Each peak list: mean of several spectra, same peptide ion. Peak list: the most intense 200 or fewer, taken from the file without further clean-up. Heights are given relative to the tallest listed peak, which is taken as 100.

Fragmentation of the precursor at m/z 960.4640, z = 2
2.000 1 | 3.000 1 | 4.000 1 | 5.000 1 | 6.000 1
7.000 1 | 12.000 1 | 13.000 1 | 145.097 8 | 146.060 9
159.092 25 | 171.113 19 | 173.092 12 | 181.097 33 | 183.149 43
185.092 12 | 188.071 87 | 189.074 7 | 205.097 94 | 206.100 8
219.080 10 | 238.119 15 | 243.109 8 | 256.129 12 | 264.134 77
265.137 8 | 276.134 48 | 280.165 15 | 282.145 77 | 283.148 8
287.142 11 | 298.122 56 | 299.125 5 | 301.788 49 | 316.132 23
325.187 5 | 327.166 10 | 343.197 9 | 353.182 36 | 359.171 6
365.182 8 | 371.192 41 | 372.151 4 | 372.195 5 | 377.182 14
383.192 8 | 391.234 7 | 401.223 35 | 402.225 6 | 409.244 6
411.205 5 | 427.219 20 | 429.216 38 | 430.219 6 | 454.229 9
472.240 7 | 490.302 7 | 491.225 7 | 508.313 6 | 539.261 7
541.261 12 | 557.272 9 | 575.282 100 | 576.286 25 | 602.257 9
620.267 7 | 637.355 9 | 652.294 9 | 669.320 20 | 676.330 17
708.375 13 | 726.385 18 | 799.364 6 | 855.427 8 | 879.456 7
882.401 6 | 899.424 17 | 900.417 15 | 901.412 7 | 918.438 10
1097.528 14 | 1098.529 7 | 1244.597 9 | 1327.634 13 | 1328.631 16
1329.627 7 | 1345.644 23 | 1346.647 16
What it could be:
1) MSPLPTVENQFTPTTAW [firm]
PTMs: none; Chemical formula: C87H130N20O27S; Monoisotopic mass: 1918.9135 Da; Cleavages seen: 11 of 16; Protein match: Outer membrane protein assembly factor BamB (bamB, P77774); Protein positions: 32-48; Taxon: Escherichia coli; Stretches of unproven order: M1-S2, P5-V7, N9-Q10, P13-T14
Peak labels: 145.097 [int. TA-CO], 159.092 [W immonium], 173.092 [int. TA], 185.092 [int. SP], 205.097 [y1], 206.100 [y1 M+1], 219.080 [b2], 243.109 [int. NQ], 276.134 [y2], 298.122 [b3-H2O], 299.125 [b3-H2O M+1], 316.132 [b3], 359.171 [y3-H2O], 371.192 [int. PTTA], 372.151 [int. ENQ], 372.195 [int. PTTA M+1], 377.182 [y3], 401.223 [a4], 402.225 [a4 M+1], 409.244 [int. PLPT], 411.205 [b4-H2O], 427.219 [int. PTVE], 429.216 [b4], 430.219 [b4 M+1], 491.225 [int. NQFT], 508.313 [int. PLPTV], 541.261 [int. PTVEN], 557.272 [y5-H2O], 575.282 [y5], 576.286 [y5 M+1], 637.355 [int. PLPTVE], 669.320 [int. PTVENQ], 676.330 [y6], 708.375 [b7-H2O], 726.385 [b7], 855.427 [b8], 1097.528 [b10], 1098.529 [b10 M+1], 1244.597 [b11], 1327.634 [b12-H2O], 1328.631 [b12-H2O M+1], 1329.627 [b12-H2O M+2], 1345.644 [b12], 1346.647 [b12 M+1]

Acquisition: Organism of origin: Escherichia coli. The method of fragmentation was HCD.